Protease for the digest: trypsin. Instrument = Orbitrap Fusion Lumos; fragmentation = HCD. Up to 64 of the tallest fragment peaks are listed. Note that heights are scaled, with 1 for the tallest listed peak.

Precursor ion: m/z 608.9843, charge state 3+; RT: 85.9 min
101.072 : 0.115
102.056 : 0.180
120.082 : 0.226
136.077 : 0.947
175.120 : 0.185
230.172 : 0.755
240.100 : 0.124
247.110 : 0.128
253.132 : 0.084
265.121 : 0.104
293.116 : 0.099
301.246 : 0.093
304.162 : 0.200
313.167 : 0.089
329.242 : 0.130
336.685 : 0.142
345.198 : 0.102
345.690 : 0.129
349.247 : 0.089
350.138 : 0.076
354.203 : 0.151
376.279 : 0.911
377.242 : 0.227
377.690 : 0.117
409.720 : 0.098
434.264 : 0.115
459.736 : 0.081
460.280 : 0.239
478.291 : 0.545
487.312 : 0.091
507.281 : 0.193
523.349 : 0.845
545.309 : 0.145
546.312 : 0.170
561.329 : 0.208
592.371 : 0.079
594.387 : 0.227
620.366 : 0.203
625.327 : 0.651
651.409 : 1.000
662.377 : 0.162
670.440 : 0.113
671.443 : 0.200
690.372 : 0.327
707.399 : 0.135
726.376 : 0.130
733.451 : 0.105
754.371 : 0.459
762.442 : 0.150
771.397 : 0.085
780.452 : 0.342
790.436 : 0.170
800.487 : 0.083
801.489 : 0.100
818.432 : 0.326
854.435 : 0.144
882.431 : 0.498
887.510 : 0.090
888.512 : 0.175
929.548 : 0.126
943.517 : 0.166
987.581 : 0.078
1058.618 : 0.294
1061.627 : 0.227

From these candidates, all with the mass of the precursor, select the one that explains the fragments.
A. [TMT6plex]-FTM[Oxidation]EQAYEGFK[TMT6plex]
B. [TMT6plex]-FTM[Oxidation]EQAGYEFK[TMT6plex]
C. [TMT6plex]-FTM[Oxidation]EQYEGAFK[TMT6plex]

Answer: C
Matching b and y ions: 8 for A, 8 for B and 11 for C.

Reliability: 99%
Labelled peaks: {"651.409": "y4", "136.077": "Y immonium", "376.279": "y1", "523.349": "y2", "230.172": "intact tag", "625.327": "b3", "478.291": "b2", "882.431": "b5", "754.371": "b4", "780.452": "y5", "690.372": "b4-CH4SO", "818.432": "b5-CH4SO", "460.280": "b2-H2O", "594.387": "y3", "377.242": "b1", "120.082": "F immonium", "561.329": "b3-CH4SO", "102.056": "E immonium", "943.517": "y6", "762.442": "y5-H2O", "854.435": "a5", "726.376": "a4", "101.072": "Q immonium", "265.121": "YE-CO internal", "293.116": "YE internal", "349.247": "a1", "350.138": "YEG internal"}